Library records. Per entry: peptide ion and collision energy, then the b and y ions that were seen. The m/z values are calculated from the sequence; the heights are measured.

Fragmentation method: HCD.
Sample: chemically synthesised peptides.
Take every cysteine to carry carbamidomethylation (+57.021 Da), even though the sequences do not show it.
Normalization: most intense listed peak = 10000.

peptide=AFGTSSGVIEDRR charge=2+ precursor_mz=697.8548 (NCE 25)
175.1190 -- 1700 "y_1"
219.1128 -- 400 "b_2"
276.1343 -- 300 "b_3"
331.2201 -- 10000 "y_2"
446.2470 -- 1100 "y_3"
466.2514 -- 400 "y_8++"
509.7674 -- 400 "y_9++"
551.2460 -- 300 "b_6"
560.2913 -- 400 "y_10++"
575.2896 -- 300 "y_4"
588.8020 -- 1300 "y_11++"
707.3359 -- 1000 "b_8"
820.4199 -- 500 "b_9"
844.4636 -- 300 "y_7"
949.4625 -- 700 "b_10"
1064.4895 -- 4800 "b_11"
1220.5906 -- 700 "b_12"

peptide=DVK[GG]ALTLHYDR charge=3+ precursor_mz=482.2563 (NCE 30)
175.1190 -- 3301 "y_1"
215.1026 -- 1899 "b_2"
290.1459 -- 1200 "y_2"
295.6377 -- 3701 "y_4++"
352.1797 -- 1400 "y_5++"
402.7036 -- 2800 "y_6++"
453.2092 -- 5498 "y_3"
457.2405 -- 2400 "b_3"
459.2456 -- 3501 "y_7++"
494.7642 -- 9399 "y_8++"
590.2681 -- 6602 "y_4"
615.8331 -- 10000 "y_9++"
703.3522 -- 2900 "y_5"
804.3999 -- 4600 "y_6"
917.4839 -- 3401 "y_7"
988.5211 -- 1400 "y_8"

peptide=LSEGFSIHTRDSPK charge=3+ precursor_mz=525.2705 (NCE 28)
201.1234 -- 1400 "b_2"
244.1656 -- 500 "y_2"
331.1976 -- 600 "y_3"
420.7198 -- 300 "y_7++"
477.2618 -- 200 "y_8++"
520.7778 -- 900 "y_9++"
594.3120 -- 800 "y_10++"
602.3256 -- 100 "y_5"
622.8228 -- 4299 "y_11++"
687.3441 -- 6401 "y_12++"
703.3734 -- 400 "y_6"
730.8600 -- 10000 "y_13++"
840.4323 -- 600 "y_7"
953.5163 -- 100 "y_8"
1040.5483 -- 200 "y_9"

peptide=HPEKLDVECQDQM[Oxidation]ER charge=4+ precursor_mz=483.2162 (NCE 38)
175.1190 -- 10000 "y_1"
235.1190 -- 6489 "b_2"
304.1616 -- 6382 "y_2"
360.6874 -- 2340 "b_6++"
364.1616 -- 4255 "b_3"
370.1746 -- 1809 "b_9+++"
410.2216 -- 3723 "b_7++"
451.1969 -- 6382 "y_3"
474.7429 -- 3403 "b_8++"
492.2565 -- 1170 "b_4"
554.7582 -- 2021 "b_9++"
579.2555 -- 4575 "y_4"
676.3010 -- 1489 "b_11++"
694.2825 -- 1277 "y_5"
720.3675 -- 3403 "b_6"
819.4359 -- 1170 "b_7"
948.4785 -- 1809 "b_8"

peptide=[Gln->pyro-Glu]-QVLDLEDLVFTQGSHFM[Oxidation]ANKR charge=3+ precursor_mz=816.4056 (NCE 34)
175.1190 -- 2700 "y_1"
211.1077 -- 500 "b_2"
303.2139 -- 500 "y_2"
324.1918 -- 3899 "b_3"
417.2568 -- 600 "y_3"
439.2187 -- 10000 "b_4"
460.2320 -- 300 "y_7++"
488.2939 -- 1000 "y_4"
503.7480 -- 100 "y_8++"
532.2587 -- 600 "y_9++"
552.3028 -- 1700 "b_5"
596.2880 -- 600 "y_10++"
635.3293 -- 600 "y_5"
646.8118 -- 2000 "y_11++"
681.3454 -- 600 "b_6"
720.3461 -- 2900 "y_12++"
769.8802 -- 1600 "y_13++"
782.3978 -- 900 "y_6"
826.4223 -- 800 "y_14++"
883.9358 -- 1200 "y_15++"
919.4567 -- 700 "y_7"
948.4571 -- 900 "y_16++"
1004.9991 -- 400 "y_17++"
1006.4887 -- 600 "y_8"
1062.5126 -- 200 "y_18++"
1063.5101 -- 1400 "y_9"
1191.5687 -- 600 "y_10"
1292.6165 -- 700 "y_11"
1439.6848 -- 600 "y_12"

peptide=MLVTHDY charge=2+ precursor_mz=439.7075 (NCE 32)
182.0812 -- 2500 "y_1"
245.1318 -- 2900 "b_2"
297.1081 -- 700 "y_2"
434.1670 -- 10000 "y_3"
535.2147 -- 5601 "y_4"
634.2831 -- 5000 "y_5"
747.3672 -- 3000 "y_6"

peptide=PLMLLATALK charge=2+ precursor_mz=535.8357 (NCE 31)
147.1128 -- 700 "y_1"
211.1441 -- 6401 "b_2"
260.1969 -- 600 "y_2"
331.2340 -- 600 "y_3"
342.1846 -- 2400 "b_3"
432.2816 -- 1100 "y_4"
455.2686 -- 1000 "b_4"
503.3188 -- 2000 "y_5"
568.3527 -- 300 "b_5"
616.4028 -- 2900 "y_6"
639.3898 -- 300 "b_6"
729.4869 -- 4199 "y_7"
740.4375 -- 200 "b_7"
811.4746 -- 100 "b_8"
860.5274 -- 10000 "y_8"
973.6115 -- 3601 "y_9"

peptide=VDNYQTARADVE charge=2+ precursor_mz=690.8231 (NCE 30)
148.0604 -- 3401 "y_1"
215.1026 -- 4099 "b_2"
247.1288 -- 2700 "y_2"
329.1456 -- 6299 "b_3"
362.1558 -- 200 "y_3"
433.1929 -- 200 "y_4"
474.7303 -- 200 "b_8++"
492.2089 -- 1899 "b_4"
510.2489 -- 300 "b_9++"
526.7540 -- 300 "y_9++"
567.7623 -- 3701 "b_10++"
589.2940 -- 2300 "y_5"
617.2966 -- 500 "b_11++"
620.2675 -- 500 "b_5"
660.3311 -- 3899 "y_6"
721.3151 -- 200 "b_6"
761.3788 -- 10000 "y_7"
792.3522 -- 100 "b_7"
889.4374 -- 8701 "y_8"
948.4534 -- 900 "b_8"
1019.4905 -- 800 "b_9"
1052.5007 -- 4299 "y_9"
1134.5175 -- 4099 "b_10"
1166.5437 -- 1700 "y_10"
1233.5858 -- 700 "b_11"
1281.5706 -- 2000 "y_11"